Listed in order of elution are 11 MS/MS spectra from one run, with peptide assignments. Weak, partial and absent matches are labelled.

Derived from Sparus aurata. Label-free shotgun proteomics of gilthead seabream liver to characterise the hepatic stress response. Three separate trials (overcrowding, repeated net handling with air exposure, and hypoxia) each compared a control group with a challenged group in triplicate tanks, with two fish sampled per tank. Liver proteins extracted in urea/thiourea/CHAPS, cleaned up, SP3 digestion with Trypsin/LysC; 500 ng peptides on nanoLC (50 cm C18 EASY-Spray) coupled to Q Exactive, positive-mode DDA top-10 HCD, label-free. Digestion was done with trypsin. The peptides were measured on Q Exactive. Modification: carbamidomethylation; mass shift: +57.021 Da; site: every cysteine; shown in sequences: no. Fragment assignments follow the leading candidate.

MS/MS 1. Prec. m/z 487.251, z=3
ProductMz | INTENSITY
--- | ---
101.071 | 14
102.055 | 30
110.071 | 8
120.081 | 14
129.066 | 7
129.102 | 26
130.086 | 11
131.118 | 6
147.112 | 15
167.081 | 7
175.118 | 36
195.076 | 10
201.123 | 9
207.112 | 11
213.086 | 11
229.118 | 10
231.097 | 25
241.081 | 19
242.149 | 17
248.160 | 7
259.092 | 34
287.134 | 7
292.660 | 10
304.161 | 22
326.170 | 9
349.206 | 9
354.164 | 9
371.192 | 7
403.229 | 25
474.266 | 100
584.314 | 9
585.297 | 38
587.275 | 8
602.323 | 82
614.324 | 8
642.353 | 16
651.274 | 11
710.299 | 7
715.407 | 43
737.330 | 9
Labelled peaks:
imm E	102.055
y_1-H2O	129.102
y_1-NH3	130.086
y_1	147.112
b_6-H2O^2	292.660
b_6-H2O	584.314
b_6-NH3	585.297
b_6	602.323
b_7	715.407
Assignment: KEASVSLNTGGDPGK
ID confidence: about even, 60%
Could also be: none of these (about even, 40%)

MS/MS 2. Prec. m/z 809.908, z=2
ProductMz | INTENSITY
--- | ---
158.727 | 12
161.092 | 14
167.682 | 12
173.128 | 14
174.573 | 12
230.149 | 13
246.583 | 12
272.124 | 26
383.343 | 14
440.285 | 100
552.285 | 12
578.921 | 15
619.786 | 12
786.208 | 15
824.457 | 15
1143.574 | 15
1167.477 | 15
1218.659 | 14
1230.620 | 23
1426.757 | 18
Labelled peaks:
a_2	161.092
b_3-H2O	272.124
y_4	440.285
y_7	824.457
y_10	1143.574
y_11	1230.620
Assignment: TSTVSGFDQQQPPVK
ID confidence: highly likely, 90%
PTMs: none
Backbone bonds with an ion: 4 of 14
Protein: Intersectin 1 (ITSN1, A0A671WMD2)
Order not fixed by the main ion series: T1-V4, G6-D8, P12-K15

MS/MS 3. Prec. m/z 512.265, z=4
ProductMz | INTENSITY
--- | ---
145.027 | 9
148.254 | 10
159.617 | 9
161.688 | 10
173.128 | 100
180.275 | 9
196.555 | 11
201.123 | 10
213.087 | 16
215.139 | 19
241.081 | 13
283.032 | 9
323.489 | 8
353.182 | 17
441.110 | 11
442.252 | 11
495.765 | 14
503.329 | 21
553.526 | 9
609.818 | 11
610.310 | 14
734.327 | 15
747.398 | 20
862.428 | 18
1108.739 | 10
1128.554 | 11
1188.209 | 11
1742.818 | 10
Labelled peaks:
a_2	173.128
b_2	201.123
y_8^2	495.765
y_4	503.329
y_10^2	609.818
y_6	747.398
y_7	862.428
Assignment: SLQEIQELDKDDESLRK
ID confidence: highly likely, 90%
PTMs: none
Backbone bonds with an ion: 6 of 16
Protein: Rho GDP-dissociation inhibitor 1 (ARHGDIA, A0A671YPH1)
Order not fixed by the main ion series: S1-L2, Q3-E7, L8-D9, D12-E13, S14-K17

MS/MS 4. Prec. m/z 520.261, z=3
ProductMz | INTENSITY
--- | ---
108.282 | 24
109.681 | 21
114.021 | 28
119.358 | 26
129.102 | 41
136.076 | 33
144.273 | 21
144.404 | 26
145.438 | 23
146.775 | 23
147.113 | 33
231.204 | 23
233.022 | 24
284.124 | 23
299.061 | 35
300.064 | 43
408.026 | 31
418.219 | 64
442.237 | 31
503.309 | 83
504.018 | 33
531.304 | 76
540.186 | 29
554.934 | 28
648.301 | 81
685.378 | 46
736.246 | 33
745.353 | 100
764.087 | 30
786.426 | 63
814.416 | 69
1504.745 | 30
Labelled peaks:
y_1-H2O	129.102
y_1	147.113
int PGE	284.124
b_3	418.219
a_4	503.309
b_4	531.304
y_6	648.301
b_6	685.378
y_7	745.353
a_7	786.426
b_7	814.416
Assignment: RFNLPGEPPESMGK
ID confidence: highly likely, 90%
PTMs: none
Backbone bonds with an ion: 6 of 13
Protein: Rab GDP dissociation inhibitor (GDI2, A0A671WL85)
Order not fixed by the main ion series: R1-N3, P5-G6, P9-G13

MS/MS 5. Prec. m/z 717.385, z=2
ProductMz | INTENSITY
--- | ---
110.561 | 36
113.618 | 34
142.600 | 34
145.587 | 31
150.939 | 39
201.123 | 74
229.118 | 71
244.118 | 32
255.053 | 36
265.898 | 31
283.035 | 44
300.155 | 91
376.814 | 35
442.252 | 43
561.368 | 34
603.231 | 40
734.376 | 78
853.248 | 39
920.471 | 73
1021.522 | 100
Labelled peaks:
a_2	201.123
b_2	229.118
b_3	300.155
y_7	734.376
y_9	920.471
y_10	1021.522
Assignment: DIALTSVQSSVSAR
ID confidence: highly likely, 90%
PTMs: none
Backbone bonds with an ion: 5 of 13
Order not fixed by the main ion series: D1-I2, S6-V7, Q8-R14

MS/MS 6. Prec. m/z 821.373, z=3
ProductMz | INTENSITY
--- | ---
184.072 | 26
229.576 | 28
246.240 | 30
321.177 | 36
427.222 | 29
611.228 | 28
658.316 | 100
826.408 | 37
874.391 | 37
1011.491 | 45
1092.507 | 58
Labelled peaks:
y_3	321.177
b_7	658.316
b_9	826.408
y_7	874.391
b_11	1011.491
y_9	1092.507
Assignment: KGESNAAPAANNNMAFDQYFSSK
ID confidence: highly likely, 90%
PTMs: none
Backbone bonds with an ion: 6 of 22
Protein: DAB adaptor protein 2 (DAB2, A0A671XHX1)
Order not fixed by the main ion series: K1-A7, P8-A9, A10-N11, N12-M14, A15-F16, D17-F20, S21-K23

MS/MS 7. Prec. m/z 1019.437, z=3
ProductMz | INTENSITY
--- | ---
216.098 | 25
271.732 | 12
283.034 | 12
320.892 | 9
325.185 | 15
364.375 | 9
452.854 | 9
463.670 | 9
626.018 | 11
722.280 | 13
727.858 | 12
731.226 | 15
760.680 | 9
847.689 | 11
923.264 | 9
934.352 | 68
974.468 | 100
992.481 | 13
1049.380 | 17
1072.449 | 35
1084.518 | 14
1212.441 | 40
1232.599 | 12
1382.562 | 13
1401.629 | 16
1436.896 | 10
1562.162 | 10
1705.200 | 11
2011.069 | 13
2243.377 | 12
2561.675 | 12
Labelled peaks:
b_2	216.098
y_6	722.280
int PDCEND	731.226
y_8	934.352
y_9	1049.380
b_11	1084.518
y_10	1212.441
y_12	1382.562
Assignment: TNIGGKPDETAFVDNDGIYDPDCENDGK
ID confidence: highly likely, 90%
PTMs: only the fixed ones
Backbone bonds with an ion: 7 of 27
Protein: Epithelial cell adhesion molecule (EPCAM, A0A671V6T6)
Order not fixed by the main ion series: T1-N2, I3-A11, F12-D16, G17-I18, P21-D22, C23-K28

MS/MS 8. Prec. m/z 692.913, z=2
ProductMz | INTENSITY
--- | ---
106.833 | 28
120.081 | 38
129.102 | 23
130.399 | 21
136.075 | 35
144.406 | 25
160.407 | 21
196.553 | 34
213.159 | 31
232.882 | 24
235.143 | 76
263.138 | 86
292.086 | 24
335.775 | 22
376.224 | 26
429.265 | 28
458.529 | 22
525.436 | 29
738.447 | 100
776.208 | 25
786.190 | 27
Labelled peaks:
y_1-H2O	129.102
imm Y	136.075
int VI	213.159
a_2	235.143
b_2	263.138
b_3	376.224
y_7	738.447
Assignment: YVIVATPPGLNLK
ID confidence: highly likely, 90%
PTMs: none
Backbone bonds with an ion: 3 of 12
Protein: Amine oxidase (mao, A0A671TPY8)
Order not fixed by the main ion series: Y1-V2, V4-T6, P7-K13

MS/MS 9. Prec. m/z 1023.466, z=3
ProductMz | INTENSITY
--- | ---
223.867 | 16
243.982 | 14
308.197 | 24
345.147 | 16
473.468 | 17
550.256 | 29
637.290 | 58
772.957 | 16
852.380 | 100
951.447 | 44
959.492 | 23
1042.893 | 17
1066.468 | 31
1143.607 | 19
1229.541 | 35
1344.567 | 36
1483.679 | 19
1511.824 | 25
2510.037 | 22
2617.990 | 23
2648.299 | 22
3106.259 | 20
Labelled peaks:
int PPI	308.197
y_6	550.256
y_7	637.290
y_9	852.380
y_10	951.447
y_11	1066.468
y_12	1229.541
y_13	1344.567
b_14	1483.679
Assignment: SEPPIITGDTEEVDLQDYDVSQSSSSGGR
ID confidence: highly likely, 90%
PTMs: none
Backbone bonds with an ion: 8 of 28
Protein: DnaJ homolog subfamily A member 2 (DNAJA2, A0A671TQJ4)
Order not fixed by the main ion series: S1-D14, L15-Q16, S21-Q22, S24-R29

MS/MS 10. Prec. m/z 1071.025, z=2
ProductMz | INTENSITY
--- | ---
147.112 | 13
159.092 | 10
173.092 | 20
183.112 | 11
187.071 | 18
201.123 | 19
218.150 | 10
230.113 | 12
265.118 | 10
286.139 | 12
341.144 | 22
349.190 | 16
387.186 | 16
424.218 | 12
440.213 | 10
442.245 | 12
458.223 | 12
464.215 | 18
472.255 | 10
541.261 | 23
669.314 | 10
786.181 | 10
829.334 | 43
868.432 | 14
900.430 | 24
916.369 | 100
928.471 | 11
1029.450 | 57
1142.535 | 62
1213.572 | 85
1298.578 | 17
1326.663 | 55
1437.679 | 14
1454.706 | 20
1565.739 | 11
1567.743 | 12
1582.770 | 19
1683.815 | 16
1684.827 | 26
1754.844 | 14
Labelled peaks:
y_1	147.112
int TA	173.092
b_2	187.071
y_2-NH3	201.123
y_2	218.150
int TQ	230.113
b_3	286.139
y_3	349.190
b_4	387.186
b_5-H2O	440.213
b_5	458.223
y_4	464.215
b_6-H2O	541.261
b_7-H2O	669.314
y_7	829.334
y_8	916.369
b_9	928.471
y_9	1029.450
y_10	1142.535
y_11	1213.572
y_12	1326.663
y_13-NH3	1437.679
y_13	1454.706
y_14-NH3	1565.739
y_14	1582.770
y_15	1683.815
y_15 13C	1684.827
y_16	1754.844
Assignment: GEVTATQQLALLSSYDDMAK
ID confidence: almost certain, 99%
PTMs: none
Backbone bonds with an ion: 16 of 19
Protein: Crystallin, lambda 1 (CRYL1, A0A671UE50)
Order not fixed by the main ion series: G1-E2, S14-D16

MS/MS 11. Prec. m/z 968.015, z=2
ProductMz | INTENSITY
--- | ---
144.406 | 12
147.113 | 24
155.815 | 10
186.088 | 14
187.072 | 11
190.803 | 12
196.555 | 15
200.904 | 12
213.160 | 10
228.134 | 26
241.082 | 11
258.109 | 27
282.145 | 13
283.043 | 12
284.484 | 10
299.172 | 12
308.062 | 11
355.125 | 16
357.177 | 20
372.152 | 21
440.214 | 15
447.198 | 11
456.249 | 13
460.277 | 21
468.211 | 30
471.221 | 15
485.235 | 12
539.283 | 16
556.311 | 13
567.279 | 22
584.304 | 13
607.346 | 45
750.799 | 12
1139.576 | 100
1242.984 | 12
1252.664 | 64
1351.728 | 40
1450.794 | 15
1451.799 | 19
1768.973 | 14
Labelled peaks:
y_1	147.113
int NA	186.088
int GE	187.072
int VI	213.160
b_2	228.134
int AGE	258.109
b_3-NH3	282.145
b_3	299.172
int AGEV	357.177
int NAGE	372.152
y_4	460.277
b_5-NH3	468.211
b_5	485.235
a_6	556.311
b_6-NH3	567.279
b_6	584.304
y_5	607.346
y_11	1139.576
y_12	1252.664
y_13	1351.728
y_14	1450.794
y_14 13C	1451.799
Assignment: LNAGEVVIGDGGFVFALEK
ID confidence: almost certain, 99%
PTMs: none
Backbone bonds with an ion: 9 of 18
Order not fixed by the main ion series: L1-N2, G4-E5, G9-V14, A16-E18